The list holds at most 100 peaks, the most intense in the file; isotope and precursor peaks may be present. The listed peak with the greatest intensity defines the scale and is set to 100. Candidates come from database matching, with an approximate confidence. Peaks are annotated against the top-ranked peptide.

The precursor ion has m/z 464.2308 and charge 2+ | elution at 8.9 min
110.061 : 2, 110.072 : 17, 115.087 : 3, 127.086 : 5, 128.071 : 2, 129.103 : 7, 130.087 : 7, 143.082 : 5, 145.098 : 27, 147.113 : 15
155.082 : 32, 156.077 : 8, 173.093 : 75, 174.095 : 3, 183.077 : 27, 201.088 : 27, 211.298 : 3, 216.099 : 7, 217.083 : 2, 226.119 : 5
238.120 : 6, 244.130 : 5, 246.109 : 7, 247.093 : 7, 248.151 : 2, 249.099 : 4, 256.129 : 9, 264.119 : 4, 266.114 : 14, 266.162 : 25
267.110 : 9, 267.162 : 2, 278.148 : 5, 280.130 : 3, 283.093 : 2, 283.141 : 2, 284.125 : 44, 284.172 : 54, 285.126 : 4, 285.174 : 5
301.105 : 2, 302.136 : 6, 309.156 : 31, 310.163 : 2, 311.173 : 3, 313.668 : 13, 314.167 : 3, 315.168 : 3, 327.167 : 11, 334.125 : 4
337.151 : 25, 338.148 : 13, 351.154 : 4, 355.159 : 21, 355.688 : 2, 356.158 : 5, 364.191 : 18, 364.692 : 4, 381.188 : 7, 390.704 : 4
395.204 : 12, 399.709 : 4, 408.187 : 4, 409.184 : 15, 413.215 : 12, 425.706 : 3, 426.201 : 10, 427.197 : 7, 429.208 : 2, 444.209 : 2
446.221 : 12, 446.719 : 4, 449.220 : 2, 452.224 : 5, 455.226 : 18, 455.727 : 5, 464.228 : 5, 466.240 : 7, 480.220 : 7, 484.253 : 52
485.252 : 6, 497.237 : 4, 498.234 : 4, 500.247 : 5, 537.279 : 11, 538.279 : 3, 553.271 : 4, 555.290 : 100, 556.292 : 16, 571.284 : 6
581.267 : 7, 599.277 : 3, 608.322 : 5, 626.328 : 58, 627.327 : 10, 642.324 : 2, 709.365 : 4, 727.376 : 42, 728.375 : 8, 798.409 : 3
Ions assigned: 147.11 -> y1 +K; 284.17 -> y2 +H; 413.22 -> y3 +E; 484.25 -> y4 +A; 555.29 -> y5 +A; 278.15 -> y5 2+; 626.33 -> y6 +A; 313.67 -> y6 2+; 727.38 -> y7 +T; 364.19 -> y7 2+; 798.41 -> y8 +A; 399.71 -> y8 2+; 201.09 -> b2 +EA; 302.14 -> b3 +T; 444.21 -> b5 +AA; 129.10 -> y1-H2O; 130.09 -> y1-NH3; 266.16 -> y2-H2O; 395.20 -> y3-H2O; 466.24 -> y4-H2O; 537.28 -> y5-H2O; 608.32 -> y6-H2O; 709.37 -> y7-H2O; 390.70 -> y8-H2O 2+; 183.08 -> b2-H2O; 284.13 -> b3-H2O; 355.16 -> b4-H2O; 426.20 -> b5-H2O; 497.24 -> b6-H2O; 173.09 -> a2; 455.23 -> precursor-H2O 2+; 464.23 -> precursor 2+; 115.09 -> internal-AA-CO; 143.08 -> internal-AA; 226.12 -> internal-ATA-H2O; 244.13 -> internal-ATA; 249.10 -> internal-EH-H2O; 267.11 -> internal-EH; 315.17 -> internal-ATAA; 338.15 -> internal-AEH; 409.18 -> internal-AAEH; 110.07 -> imm H; 174.10 -> a2 M+1; 285.13 -> b3-H2O M+1; 285.17 -> y2 M+1; 314.17 -> y6 2+ M+1; 356.16 -> b4-H2O M+1; 364.69 -> y7 2+ M+1; 455.73 -> precursor-H2O 2+ M+1; 485.25 -> y4 M+1; 538.28 -> y5-H2O M+1; 556.29 -> y5 M+1; 627.33 -> y6 M+1; 728.38 -> y7 M+1
Peptide call: EATAAAEHK
Confidence: 99%
Mods: none; Chemical formula: C38H62N12O15; Precursor mass error: +1.4 ppm; Share of listed intensity explained: 73%; Backbone bonds with an ion: 8 of 8; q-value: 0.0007; Protein match: Phosphoenolpyruvate carboxykinase, cytosolic [GTP] (PCK1, P35558); Protein's organism: Homo sapiens; Cleavage: one end was not made by the enzyme

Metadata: The material is from Homo sapiens. The proteins had been digested by trypsin. Data were collected with HCD fragmentation on Q Exactive.